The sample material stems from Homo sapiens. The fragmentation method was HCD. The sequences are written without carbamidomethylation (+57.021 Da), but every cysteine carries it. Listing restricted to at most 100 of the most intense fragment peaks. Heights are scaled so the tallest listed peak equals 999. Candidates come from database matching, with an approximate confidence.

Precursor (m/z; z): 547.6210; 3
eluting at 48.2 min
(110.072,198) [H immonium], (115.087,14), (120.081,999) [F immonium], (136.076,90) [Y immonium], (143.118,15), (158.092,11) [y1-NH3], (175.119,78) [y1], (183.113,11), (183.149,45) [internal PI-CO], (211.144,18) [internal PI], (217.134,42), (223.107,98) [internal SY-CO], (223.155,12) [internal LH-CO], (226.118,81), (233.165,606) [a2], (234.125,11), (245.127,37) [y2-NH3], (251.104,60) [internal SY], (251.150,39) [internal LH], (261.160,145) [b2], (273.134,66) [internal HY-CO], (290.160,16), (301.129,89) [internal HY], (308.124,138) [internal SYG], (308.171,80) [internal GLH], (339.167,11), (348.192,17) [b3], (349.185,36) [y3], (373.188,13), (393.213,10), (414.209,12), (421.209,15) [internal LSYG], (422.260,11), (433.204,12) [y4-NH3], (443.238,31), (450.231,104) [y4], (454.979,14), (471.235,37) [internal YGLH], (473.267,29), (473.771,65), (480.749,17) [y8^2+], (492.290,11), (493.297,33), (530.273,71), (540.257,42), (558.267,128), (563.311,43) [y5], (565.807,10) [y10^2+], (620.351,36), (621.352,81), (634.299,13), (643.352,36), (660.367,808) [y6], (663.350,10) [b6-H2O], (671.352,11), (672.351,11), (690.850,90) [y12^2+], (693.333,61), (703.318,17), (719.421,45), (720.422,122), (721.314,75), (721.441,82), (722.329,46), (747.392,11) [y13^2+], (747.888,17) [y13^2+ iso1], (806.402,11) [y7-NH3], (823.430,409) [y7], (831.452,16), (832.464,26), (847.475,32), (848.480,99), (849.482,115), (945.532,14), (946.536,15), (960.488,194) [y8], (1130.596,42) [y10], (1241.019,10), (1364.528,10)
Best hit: FLSYGLHYPITSSR
ID confidence: 99%
Other contenders: none
PTMs: none | Molecular formula: C77H113N19O21 | Calculated mass: 1639.8358 Da | Precursor error: +3.2 ppm | Share of listed intensity explained: 74%